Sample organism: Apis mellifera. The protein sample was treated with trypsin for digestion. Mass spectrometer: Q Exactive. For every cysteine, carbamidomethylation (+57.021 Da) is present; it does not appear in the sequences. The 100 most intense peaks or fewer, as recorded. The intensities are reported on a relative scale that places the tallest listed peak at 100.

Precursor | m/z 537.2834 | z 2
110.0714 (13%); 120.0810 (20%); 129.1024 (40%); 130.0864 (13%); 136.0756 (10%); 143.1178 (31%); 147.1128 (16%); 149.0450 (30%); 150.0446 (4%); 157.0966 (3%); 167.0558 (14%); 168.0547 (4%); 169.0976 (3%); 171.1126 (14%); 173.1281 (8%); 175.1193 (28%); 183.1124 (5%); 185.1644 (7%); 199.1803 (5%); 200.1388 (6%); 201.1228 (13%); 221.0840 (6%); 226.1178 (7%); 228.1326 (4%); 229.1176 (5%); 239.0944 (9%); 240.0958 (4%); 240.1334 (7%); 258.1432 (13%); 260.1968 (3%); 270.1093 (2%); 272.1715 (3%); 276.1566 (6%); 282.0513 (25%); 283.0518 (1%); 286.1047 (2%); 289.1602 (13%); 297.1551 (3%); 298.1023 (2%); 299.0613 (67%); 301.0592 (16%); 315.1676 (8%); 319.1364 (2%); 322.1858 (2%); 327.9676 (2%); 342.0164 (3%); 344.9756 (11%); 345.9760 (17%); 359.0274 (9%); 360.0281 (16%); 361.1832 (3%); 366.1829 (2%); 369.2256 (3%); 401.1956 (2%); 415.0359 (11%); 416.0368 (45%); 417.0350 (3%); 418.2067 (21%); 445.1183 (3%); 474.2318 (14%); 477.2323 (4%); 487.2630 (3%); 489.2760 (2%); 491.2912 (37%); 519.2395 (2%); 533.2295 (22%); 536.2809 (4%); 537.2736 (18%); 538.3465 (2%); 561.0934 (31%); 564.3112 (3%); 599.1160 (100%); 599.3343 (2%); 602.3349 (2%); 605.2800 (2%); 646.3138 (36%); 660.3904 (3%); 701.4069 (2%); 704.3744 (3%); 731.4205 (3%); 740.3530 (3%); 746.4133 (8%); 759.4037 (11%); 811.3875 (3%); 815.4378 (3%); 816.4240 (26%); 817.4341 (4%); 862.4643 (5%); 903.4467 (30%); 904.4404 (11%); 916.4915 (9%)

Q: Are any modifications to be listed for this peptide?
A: No, there is none to report.

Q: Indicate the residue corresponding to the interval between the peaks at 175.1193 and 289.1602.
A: The peaks are 114.0409 apart, matching asparagine (N) with residue mass 114.0429.

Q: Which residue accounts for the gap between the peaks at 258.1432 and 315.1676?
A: The gap comes to 57.0244. The residue that fits is glycine (G), residue mass 57.0215.

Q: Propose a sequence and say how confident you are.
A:
- GLSGLLDENR	0.99

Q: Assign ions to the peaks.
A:
143.1178,a2
171.1126,b2
175.1193,y1
240.1334,b3-H2O
258.1432,b3
289.1602,y2
297.1551,b4-H2O
315.1676,b4
418.2067,y3
533.2295,y4
646.3138,y5
759.4037,y6
816.4240,y7
817.4341,y7+i
903.4467,y8

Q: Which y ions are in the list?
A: y1, y2, y3, y4, y5, y6, y7 and y8.

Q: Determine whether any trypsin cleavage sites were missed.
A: Zero.